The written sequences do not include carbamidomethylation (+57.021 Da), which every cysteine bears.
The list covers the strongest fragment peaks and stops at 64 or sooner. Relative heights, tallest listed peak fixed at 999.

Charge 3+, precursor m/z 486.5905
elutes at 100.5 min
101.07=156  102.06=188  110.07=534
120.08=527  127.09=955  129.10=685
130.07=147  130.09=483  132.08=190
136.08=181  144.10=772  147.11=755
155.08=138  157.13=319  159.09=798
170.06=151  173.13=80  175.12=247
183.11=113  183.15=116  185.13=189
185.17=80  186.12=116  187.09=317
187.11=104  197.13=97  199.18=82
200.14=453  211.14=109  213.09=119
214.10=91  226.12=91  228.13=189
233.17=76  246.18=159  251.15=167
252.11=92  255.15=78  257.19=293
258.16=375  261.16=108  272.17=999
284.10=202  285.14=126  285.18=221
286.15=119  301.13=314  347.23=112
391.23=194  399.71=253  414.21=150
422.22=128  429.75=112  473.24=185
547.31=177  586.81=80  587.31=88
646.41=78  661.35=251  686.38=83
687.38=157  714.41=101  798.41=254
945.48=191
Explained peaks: 102.06 E immonium; 110.07 H immonium; 120.08 F immonium; 129.10 y(1)-H2O; 130.09 y(1)-NH3; 147.11 y(1); 159.09 W immonium; 246.18 y(2); 258.16 a(2); 286.15 b(2); 347.23 y(3); 399.71 y(7) 2+; 414.21 internal WNL; 473.24 y(8) 2+; 547.31 y(5); 586.81 y(10) 2+; 587.31 y(10) 2+ M+1; 661.35 y(6); 798.41 y(7); 945.48 y(8)
Candidate: VWNLFHNAETVK (0.98)
Modifications: none
Monoisotopic mass: 1456.7463 Da
Cleavages seen: 8 of 11
From protein: Eukaryotic translation initiation factor 3 subunit C (eif-3.C, O02328)
Location: 722-733
Organism: Caenorhabditis elegans
Residues whose order the peaks leave open: V1-W2, N3-L4, A8-E9

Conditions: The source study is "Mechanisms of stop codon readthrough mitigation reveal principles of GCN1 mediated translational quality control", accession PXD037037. The study's record names Caenorhabditis elegans and Homo sapiens. Cleavage enzyme: trypsin. Acquisition: HCD on Q Exactive HF.